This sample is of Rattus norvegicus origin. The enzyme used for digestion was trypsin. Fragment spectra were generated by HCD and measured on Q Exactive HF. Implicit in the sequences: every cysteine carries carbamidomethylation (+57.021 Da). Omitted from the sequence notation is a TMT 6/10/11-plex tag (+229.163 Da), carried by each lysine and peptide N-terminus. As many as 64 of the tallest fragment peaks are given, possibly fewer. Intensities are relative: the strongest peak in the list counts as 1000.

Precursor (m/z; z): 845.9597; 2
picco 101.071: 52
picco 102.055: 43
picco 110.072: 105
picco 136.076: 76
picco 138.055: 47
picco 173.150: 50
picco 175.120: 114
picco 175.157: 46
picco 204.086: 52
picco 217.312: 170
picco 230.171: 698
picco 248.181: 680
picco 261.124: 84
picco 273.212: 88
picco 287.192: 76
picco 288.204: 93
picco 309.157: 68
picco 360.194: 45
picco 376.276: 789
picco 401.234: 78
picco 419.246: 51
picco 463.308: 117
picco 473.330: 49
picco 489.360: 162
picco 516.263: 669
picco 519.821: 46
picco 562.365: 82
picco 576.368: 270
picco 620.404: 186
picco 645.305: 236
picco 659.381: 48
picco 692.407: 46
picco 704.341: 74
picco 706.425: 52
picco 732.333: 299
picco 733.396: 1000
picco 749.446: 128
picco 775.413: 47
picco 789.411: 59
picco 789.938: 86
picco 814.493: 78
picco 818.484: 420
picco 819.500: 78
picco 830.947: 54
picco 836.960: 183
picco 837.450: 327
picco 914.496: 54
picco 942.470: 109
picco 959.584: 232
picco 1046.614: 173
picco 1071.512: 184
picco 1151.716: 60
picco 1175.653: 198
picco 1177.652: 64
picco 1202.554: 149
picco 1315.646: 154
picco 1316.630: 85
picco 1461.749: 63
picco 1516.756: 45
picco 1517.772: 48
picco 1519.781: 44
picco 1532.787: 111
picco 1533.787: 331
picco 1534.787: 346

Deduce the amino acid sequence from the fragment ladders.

Given a precursor m/z of 845.9597 and a charge of 2+, the neutral mass equals 1689.905 Da.

y ladder from the C-terminus, baseline water + proton = 19.018:
y1 376.276: +357.258 = K(+229.16)
y2 489.360: +113.084 = L/I
y3 620.404: +131.044 = M
y4 749.446: +129.042 = E
y6 959.584: +210.138 = a mass that would fit L/I + P
y7 1046.614: +87.030 = S
y8 1175.653: +129.039 = E
How far from the last y ion to MH+? 515.26 = a gap (residues unknown)

Beginning at a proton (1.007), read the b ions from the N-terminus:
b1 287.192: +286.185 = G with the terminal +229.16
b2 401.234: +114.042 = N
b3 516.263: +115.029 = D
b4 645.305: +129.042 = E
b5 732.333: +87.028 = S
b7 942.470: +210.137 = a mass that would fit L/I + P
b8 1071.512: +129.042 = E
b9 1202.554: +131.042 = M
b10 1315.646: +113.092 = L/I
Between the last b ion and the whole peptide (MH+ - H2O): 357.26 = K(+229.16)

Putting the steps together: GNDES(210.137 Da)EMLK. This is not a full sequence. L is written for L/I.

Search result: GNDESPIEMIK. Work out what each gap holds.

Gap 210.137 -> PI (210.137)
Whole peptide: calculated 1689.901 Da, measured 1689.905.

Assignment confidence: almost certain, 99%
Peak assignments:
376.276  y1
230.171  whole tag
516.263  b3
837.450  prec-NH3++
732.333  b5
645.305  b4
959.584  y6
1175.653  y8
620.404  y3
1071.512  b8
836.960  prec-H2O++
1046.614  y7
489.360  y2
1315.646  b10
1202.554  b9
749.446  y4
942.470  b7
401.234  b2
287.192  b1
704.341  a5
102.055  imm. E